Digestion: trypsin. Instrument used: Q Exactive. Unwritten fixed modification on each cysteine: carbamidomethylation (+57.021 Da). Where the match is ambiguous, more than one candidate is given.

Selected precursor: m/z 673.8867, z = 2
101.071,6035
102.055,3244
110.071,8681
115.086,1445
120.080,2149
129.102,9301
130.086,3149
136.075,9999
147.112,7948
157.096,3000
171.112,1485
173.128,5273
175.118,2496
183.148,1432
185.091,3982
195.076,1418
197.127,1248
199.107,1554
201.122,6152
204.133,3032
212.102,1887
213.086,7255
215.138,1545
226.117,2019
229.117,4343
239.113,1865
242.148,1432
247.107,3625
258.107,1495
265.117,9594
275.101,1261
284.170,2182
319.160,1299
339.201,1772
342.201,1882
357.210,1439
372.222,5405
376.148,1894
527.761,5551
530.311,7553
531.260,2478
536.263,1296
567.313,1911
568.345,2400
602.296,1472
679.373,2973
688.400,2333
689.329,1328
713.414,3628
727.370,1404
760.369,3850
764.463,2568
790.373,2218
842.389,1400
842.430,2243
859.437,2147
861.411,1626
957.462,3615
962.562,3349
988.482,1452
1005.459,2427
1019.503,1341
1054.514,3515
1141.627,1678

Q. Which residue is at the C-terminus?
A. That is lysine (K).

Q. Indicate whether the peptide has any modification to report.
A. No.

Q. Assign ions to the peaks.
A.
101.071	Imm-Q
129.102	y1-H2O
130.086	y1-NH3
147.112	y1
173.128	a2
201.122	b2
372.222	y3
530.311	y10 2+
568.345	y5
764.463	y7
962.562	y9

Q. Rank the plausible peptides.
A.
#1 SLSPPTPVPVPQK (prob. 0.99)

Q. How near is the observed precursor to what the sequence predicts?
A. The mass error is -1.3 ppm, as the calculated m/z is 673.8876.